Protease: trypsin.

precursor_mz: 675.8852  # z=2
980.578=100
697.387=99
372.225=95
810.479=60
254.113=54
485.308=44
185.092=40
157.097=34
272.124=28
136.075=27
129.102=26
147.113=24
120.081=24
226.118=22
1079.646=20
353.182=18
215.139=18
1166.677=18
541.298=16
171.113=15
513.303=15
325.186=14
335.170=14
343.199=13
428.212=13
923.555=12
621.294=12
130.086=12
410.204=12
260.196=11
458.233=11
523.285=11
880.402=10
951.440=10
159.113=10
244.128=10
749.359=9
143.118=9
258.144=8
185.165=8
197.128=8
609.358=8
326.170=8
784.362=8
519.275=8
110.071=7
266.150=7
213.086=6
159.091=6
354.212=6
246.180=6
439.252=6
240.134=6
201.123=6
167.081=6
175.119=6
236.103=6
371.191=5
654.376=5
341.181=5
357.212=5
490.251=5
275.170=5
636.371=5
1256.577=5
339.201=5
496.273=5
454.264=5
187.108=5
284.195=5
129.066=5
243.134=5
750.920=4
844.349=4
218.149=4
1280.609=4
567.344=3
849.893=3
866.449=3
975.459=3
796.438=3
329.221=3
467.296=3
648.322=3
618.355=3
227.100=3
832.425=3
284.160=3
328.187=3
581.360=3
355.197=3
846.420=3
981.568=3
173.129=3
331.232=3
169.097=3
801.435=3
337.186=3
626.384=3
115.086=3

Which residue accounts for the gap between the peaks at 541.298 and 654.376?
A difference of 113.078 is observed; it matches leucine or isoleucine (L/I), residue mass 113.084.

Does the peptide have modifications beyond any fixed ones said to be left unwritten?
Negative.

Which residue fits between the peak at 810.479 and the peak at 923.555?
Spacing 113.076 -> leucine or isoleucine (L/I), residue mass 113.084.

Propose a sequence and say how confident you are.
1. SPSVGILPDLPQK (99%)

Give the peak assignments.
y1 147.113; y2 275.170; y3 372.225; y4 485.308; y6 697.387; y7 810.479; y8 923.555; y9 980.578; y10 1079.646; y11 1166.677; b2 185.092; b3 272.124; b4 371.191; b5 428.212; b6 541.298; b7 654.376; y1-H2O 129.102; y1-NH3 130.086; y2-NH3 258.144; y3-H2O 354.212; y3-NH3 355.197; y4-H2O 467.296; b2-H2O 167.081; b3-H2O 254.113; b4-H2O 353.182; b5-H2O 410.204; b6-H2O 523.285; b7-H2O 636.371; a2 157.097; a3 244.128; a4 343.199; a6 513.303; a7 626.384; internal GI-CO 143.118; internal SV-CO 159.113; internal SV-H2O 169.097; internal GI 171.113; internal SV 187.108; internal PD 213.086; internal PQ 226.118; internal PSV-H2O 266.150; internal PSV 284.160; internal GIL 284.195; internal LPD 326.170; internal LPQ 339.201; internal PSVG 341.181; internal SVGI 357.212; internal ILPD 439.252; internal PSVGI 454.264
Looks chimeric with: VLDM[Oxidation]QDGSIVAMTETGDVK (3+), giving y2 246.180; b3 328.187; y5 519.275; y6 648.322; y8 880.402; y9 951.440